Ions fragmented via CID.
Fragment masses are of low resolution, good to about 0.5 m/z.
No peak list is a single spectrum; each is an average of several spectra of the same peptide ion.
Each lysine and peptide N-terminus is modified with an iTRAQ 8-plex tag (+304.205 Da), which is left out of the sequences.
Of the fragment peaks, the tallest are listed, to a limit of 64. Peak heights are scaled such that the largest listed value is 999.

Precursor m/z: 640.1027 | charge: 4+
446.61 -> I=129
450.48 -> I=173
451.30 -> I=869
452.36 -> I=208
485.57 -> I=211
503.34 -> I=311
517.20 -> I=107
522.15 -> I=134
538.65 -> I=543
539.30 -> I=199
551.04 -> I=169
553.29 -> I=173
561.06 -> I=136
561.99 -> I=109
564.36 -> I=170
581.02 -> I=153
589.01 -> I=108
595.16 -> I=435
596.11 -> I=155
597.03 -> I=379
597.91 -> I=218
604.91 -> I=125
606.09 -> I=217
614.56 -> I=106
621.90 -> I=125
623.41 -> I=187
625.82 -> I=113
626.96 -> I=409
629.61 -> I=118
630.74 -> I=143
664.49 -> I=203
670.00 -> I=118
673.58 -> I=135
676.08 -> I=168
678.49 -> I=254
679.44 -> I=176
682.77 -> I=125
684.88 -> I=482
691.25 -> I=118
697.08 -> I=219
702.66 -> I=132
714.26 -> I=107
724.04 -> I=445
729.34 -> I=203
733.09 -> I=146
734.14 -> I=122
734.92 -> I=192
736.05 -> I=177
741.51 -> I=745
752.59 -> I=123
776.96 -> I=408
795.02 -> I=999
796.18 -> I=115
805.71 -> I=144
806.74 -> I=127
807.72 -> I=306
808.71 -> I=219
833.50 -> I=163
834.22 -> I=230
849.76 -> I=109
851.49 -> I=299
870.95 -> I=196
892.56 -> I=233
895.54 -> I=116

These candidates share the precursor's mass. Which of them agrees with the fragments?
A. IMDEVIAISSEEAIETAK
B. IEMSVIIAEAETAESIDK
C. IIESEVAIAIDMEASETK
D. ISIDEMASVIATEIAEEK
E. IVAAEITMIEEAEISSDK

IMDEVIAISSEEAIETAK, labeled A.

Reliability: 0.99
Peak annotations:
* 451.30 = y1
* 452.36 = y1 13C
* 623.41 = y3
* 664.49 = b3
* 684.88 = y10(2+)
* 741.51 = y11(2+)
* 752.59 = y4
* 776.96 = y12(2+)
* 833.50 = y13(2+)
* 892.56 = b5